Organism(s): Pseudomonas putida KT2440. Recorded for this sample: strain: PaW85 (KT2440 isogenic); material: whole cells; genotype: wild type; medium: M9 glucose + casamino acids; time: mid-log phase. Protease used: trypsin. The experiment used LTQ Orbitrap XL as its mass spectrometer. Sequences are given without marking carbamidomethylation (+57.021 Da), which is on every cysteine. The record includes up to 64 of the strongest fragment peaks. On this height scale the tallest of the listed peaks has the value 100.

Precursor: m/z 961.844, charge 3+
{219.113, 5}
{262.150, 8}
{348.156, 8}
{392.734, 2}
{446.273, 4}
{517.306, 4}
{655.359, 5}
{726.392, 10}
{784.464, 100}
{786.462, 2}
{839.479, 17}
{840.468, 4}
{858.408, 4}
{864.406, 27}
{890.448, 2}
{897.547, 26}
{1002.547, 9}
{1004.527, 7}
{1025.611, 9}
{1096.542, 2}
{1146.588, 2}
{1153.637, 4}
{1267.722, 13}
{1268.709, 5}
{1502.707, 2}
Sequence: FHGSLLALYQDEQLNQQLPGLAALSR as its M+1 isotope
Assignment confidence: 0.90
Other possibilities: nothing close
Calculated monoisotopic mass: 2881.5086 Da
Share of listed intensity explained: 74%
Backbone bonds with an ion: 12 of 25
Order taken from the database: F1-L6, Q10-Q13, N15-Q16, P19-L21, A23-L24, S25-R26
Fragment assignments: 262.15 (y2), 392.73 (y8²⁺), 446.27 (y4), 517.31 (y5), 655.36 (b6), 726.39 (b7), 784.46 (y8), 839.48 (b8), 897.55 (y9), 1002.55 (b9), 1025.61 (y10), 1267.72 (y12), 1502.71 (b13)